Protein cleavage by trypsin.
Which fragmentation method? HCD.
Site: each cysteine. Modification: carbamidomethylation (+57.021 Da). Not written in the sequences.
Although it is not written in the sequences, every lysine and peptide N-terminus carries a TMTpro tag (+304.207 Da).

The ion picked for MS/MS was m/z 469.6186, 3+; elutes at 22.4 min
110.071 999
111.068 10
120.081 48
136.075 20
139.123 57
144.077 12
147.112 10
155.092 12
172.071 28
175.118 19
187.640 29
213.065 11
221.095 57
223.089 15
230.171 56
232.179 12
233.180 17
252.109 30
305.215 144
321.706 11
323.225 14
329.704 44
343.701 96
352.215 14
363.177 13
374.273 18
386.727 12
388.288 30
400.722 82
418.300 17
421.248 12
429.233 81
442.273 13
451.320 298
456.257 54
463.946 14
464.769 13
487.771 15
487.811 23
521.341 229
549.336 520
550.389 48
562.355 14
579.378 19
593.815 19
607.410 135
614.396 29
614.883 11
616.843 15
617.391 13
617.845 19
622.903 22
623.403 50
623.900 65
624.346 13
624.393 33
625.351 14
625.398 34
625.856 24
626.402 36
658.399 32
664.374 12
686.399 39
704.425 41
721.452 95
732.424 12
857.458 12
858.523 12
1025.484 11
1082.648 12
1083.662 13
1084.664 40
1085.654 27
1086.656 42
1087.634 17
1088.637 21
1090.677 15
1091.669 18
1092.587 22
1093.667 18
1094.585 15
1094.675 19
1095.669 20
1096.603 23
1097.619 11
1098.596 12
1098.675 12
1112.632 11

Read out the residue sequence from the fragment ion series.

The precursor appears at m/z 469.6186 with charge 3+; its neutral mass is 1405.834 Da.

The y series goes from the C-terminus, and its starting value is water plus a proton (19.018):
y1 451.320: +432.302 = K(+304.21)
y2 550.389: +99.069 = V
y3 607.410: +57.021 = G
y4 721.452: +114.042 = N
What remains between the final y ion and the whole peptide (MH+)? 685.39 = a stretch that the mass alone does not identify

We read the b series from the N-terminus, starting from a proton (1.007):
b2 549.336: +548.329 = tentatively F + P, or L/I + M, after taking off the terminal +304.21, order unknown
b3 686.399: +137.063 = H
b5 857.458: +171.059 = tentatively G + N, order unknown
How far from the last b ion to MH+ minus water? 531.37 = tentatively K(+304.21) + V, order unknown

So far the sequence reads <gap 548.329>HNGVK, with masses in place of the unread parts.

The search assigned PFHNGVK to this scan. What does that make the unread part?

548.329: [+304.2071]-PF, 548.328 by calculation
Total: 1405.833 Da calculated, 1405.834 Da from the precursor.

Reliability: very likely
Identified fragments:
- imm. H, 110.071
- imm. F, 120.081
- int NG-CO, 144.077
- int NG, 172.071
- int HN, 252.109
- intact tag, 305.215
- b3^2+, 343.701
- a1, 374.273
- b4^2+, 400.722
- y5-NH3^2+, 421.248
- b5^2+, 429.233
- y1, 451.320
- precursor-NH3^3+, 463.946
- a2, 521.341
- b2, 549.336
- y2, 550.389
- y3, 607.410
- a3, 658.399
- b3, 686.399
- y4-NH3, 704.425
- y4, 721.452
- b5, 857.458